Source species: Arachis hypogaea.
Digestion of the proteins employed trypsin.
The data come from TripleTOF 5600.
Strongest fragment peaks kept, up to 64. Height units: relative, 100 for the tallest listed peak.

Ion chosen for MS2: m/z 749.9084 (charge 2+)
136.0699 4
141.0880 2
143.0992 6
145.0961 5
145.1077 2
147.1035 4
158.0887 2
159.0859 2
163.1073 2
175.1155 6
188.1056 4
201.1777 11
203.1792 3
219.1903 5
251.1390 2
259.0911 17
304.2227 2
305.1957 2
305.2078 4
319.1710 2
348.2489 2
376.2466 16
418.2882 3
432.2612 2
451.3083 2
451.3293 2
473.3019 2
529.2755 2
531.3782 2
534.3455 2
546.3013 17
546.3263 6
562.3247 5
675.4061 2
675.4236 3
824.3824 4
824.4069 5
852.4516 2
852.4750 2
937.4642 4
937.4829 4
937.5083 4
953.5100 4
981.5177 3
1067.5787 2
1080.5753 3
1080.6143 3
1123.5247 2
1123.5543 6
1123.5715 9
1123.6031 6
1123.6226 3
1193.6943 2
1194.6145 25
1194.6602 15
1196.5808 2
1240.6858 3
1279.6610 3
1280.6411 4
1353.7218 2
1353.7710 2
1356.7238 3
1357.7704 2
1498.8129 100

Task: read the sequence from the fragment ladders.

Taking the precursor at m/z 749.9084 with its charge of 2+, we get a neutral mass of 1497.802 Da.

y ions: C-terminus first, starting mass water plus a proton (19.018):
y1 175.1155: +156.0977 = R
y3 319.1710: +144.0555 = possibly G + S (order not shown)
y4 432.2612: +113.0902 = L/I
y5 546.3013: +114.0401 = N
y7 824.3824: +278.0811 = possibly D + Y, or M + M(+15.99) (order not shown)
y8 937.4829: +113.1005 = L/I
y9 1123.5543: +186.0714 = W
Delta mass, final y ion to intact peptide (MH+): 375.26 = A with the terminal +304.21

b series read N-terminus first; origin at a proton (1.007):
b1 376.2466: +375.2393 = A with the terminal +304.21
b2 562.3247: +186.0781 = W
b3 675.4061: +113.0814 = L/I
b5 953.5100: +278.1039 = possibly D + Y, or F + M (order not shown)

Result: [+304.2054]-AWL[gap 278.1039]NL[gap 144.0555]R, incomplete where a mass is shown. L = Leu or Ile.

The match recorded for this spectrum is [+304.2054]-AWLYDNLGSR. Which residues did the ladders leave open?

278.1039 = YD (calculated 278.090)
144.0555 = GS (calculated 144.053)
Whole peptide: calculated 1497.788 Da, measured 1497.802.

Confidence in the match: secure, 99%
Fragment assignments: y5 (546.3013); b1 (376.2466); y1 (175.1155); y9 (1123.5543); b2 (562.3247); y8 (937.4829); b5 (953.5100); y7 (824.3824); b3 (675.4061); y5-NH3 (529.2755); y3 (319.1710); a1 (348.2489); y4 (432.2612)